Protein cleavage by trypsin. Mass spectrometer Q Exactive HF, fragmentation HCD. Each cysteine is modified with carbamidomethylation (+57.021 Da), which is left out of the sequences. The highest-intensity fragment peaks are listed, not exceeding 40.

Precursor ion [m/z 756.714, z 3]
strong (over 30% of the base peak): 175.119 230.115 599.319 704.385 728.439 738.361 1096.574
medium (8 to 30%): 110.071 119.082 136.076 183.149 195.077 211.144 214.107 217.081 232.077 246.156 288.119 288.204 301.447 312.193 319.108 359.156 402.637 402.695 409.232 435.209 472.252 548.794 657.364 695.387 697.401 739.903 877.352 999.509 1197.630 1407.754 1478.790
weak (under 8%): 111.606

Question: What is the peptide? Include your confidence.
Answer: TQESCAIAPLTPSQSPKPEAR
Estimated probability: 99%
Alternative assignments: none

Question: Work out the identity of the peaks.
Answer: [(175.119, "y1"), (246.156, "y2"), (472.252, "y4"), (697.401, "y6"), (999.509, "y9"), (1096.574, "y10"), (548.794, "y10^2+"), (1197.630, "y11"), (599.319, "y11^2+"), (1407.754, "y13"), (704.385, "y13^2+"), (1478.790, "y14"), (739.903, "y14^2+"), (230.115, "b2"), (359.156, "b3"), (695.387, "y13-H2O^2+"), (183.149, "int. PL-CO"), (211.144, "int. PL"), (217.081, "int. ES"), (232.077, "int. CA"), (312.193, "int. PLT"), (319.108, "int. SCA")]

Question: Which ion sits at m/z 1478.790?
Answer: m/z 1478.790 is y14: the last 14 residues (APLTPSQSPKPEAR), charge 1+.

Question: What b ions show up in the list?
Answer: b2 and b3.